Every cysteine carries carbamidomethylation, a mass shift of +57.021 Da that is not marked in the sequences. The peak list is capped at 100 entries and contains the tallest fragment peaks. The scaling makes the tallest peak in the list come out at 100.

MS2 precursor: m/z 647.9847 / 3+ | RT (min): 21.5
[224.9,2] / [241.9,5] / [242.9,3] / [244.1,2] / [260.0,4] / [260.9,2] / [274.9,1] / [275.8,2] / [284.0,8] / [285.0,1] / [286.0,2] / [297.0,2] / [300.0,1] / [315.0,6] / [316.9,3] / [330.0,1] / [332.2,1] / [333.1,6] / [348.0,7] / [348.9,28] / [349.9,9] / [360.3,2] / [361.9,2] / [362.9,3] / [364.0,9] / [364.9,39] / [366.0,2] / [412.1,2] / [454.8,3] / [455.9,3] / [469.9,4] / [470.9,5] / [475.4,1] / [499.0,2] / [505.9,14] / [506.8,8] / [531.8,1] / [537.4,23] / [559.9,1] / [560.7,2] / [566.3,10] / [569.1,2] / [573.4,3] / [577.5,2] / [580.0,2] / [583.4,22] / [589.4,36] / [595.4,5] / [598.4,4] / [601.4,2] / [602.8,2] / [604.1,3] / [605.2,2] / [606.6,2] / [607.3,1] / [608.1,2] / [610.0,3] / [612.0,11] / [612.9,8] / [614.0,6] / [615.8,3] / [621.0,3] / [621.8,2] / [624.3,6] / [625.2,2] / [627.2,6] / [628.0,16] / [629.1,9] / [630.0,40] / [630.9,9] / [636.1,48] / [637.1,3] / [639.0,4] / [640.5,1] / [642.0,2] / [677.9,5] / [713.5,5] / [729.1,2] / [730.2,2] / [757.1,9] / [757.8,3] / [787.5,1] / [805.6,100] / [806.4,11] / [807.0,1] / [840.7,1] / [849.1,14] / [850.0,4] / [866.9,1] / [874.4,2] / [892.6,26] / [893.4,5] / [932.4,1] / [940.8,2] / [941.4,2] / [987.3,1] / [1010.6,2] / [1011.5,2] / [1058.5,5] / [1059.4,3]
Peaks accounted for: b4 333.1, y9(2+) 505.9, y15(3+) 537.4, y16(3+) 566.3, y12(2+) 677.9, y13(2+) 713.5, y14(2+) 757.1, y15(2+) 805.6, y16(2+) 849.1, y17(2+) 892.6
Top candidate: ASSSPSAESKPQSEPVEPK
Match confidence: confident, 99%
Elemental formula: C81H132N22O33
Mass error: -0.2 ppm
Bond coverage: 7 of 18
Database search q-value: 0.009

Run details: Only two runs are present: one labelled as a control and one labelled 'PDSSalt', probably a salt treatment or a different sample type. Cleavage enzyme: trypsin. Precursors were fragmented using CID. The fragment scans are low resolution (about ±0.5 m/z).